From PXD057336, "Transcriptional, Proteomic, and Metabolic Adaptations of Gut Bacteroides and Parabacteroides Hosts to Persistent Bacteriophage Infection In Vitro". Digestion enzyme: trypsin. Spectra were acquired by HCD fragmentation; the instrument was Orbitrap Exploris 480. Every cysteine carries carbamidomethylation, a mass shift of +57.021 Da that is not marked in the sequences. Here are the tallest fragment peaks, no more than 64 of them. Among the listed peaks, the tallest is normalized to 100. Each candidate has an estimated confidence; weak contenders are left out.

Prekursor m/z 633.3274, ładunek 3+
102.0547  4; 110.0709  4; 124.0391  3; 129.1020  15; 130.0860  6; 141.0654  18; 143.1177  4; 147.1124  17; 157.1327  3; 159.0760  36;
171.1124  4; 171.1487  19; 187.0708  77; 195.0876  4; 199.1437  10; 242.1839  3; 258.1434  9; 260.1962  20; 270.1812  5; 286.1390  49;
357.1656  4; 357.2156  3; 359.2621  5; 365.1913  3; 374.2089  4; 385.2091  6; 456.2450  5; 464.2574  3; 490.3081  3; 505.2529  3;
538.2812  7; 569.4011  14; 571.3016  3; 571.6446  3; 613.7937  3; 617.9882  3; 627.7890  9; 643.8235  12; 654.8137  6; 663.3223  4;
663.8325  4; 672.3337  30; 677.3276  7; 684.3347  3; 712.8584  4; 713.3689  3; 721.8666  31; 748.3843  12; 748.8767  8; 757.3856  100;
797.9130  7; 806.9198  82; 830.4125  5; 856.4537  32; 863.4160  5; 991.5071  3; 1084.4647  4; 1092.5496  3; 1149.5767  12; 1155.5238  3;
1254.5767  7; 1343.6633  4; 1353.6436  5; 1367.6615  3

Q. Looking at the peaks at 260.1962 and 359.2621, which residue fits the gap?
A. Gap: 99.0659 | Match: valine (V) | Residue mass: 99.0684

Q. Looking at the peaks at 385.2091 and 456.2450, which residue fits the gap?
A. Gap 71.0359: alanine (A), residue mass 71.0371.

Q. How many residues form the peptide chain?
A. Number of residues: 18.

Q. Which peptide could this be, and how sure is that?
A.
- GEVVAVGHGTKDEEMVLK	0.99

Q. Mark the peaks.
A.
immonium E 102.05
immonium H 110.07
y1-18 129.10
y1-17 130.09
int(VA-28) 143.12
y1 147.11
a2 159.08
int(VA) 171.11
int(VV-28) 171.15
b2 187.07
int(GH) 195.09
int(VV) 199.14
y2-18 242.18
a3 258.14
y2 260.20
int(VVA) 270.18
b3 286.14
y3 359.26
int(AVGH) 365.19
b4 385.21
b5 456.25
y4 490.31
y15^3 538.28
y16^3 571.30
y11^2 643.82
y12-18^2 663.32
y12^2 672.33
y13-18^2 712.86
y13^2 721.87
y6 748.38
y14-17^2 748.88
y14^2 757.39
y15-18^2 797.91
y15^2 806.92
y16^2 856.45
y7 863.42
y8 991.51
y9 1092.55
y10 1149.58
y12 1343.66